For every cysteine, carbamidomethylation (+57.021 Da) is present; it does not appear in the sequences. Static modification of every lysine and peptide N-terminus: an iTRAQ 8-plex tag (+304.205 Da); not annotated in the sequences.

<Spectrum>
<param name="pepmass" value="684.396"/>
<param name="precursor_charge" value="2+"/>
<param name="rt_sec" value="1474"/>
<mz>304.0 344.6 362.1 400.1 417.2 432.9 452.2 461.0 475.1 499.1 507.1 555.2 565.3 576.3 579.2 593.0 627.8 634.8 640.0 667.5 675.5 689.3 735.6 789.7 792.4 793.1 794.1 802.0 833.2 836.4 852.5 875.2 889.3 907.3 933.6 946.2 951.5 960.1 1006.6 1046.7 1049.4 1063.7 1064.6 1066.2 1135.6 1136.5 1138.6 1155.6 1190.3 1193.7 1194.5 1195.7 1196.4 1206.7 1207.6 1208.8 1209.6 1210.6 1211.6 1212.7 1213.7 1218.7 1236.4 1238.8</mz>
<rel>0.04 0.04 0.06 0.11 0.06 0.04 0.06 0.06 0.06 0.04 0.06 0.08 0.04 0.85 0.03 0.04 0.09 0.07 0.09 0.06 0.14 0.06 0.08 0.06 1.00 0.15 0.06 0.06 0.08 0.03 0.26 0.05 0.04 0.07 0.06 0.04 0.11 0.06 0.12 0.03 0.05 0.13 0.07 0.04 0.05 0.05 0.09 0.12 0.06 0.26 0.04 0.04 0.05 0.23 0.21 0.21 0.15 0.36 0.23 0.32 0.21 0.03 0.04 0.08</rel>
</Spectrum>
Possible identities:
  GVDLYVLER, probability 99%
PTMs: only the fixed ones | Elemental formula: C55[13C]7H102N15[15N]O18 | Matched intensity: 40% | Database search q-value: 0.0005 | Protein match: EKC/KEOPS complex subunit BUD32 (BUD32, P53323) | Species: Saccharomyces cerevisiae | Order not fixed by the main ion series: V2-D3, L7-E8
Annotation: 417.2 (y3), 792.4 (y6), 1006.6 (y8), 362.1 (b1), 576.3 (b3), 689.3 (b4), 852.5 (b5), 951.5 (b6), 1193.7 (b8), 933.6 (b6-18), 1046.7 (b7-18), 675.5 (parent-18^2), 1194.5 (b8 M+1)

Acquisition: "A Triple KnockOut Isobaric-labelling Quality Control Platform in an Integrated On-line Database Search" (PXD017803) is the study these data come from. The sample was prepared from Saccharomyces cerevisiae. The proteins underwent trypsin digestion. Frag. method: CID. Fragments were measured at unit resolution, so match them within 0.5 m/z.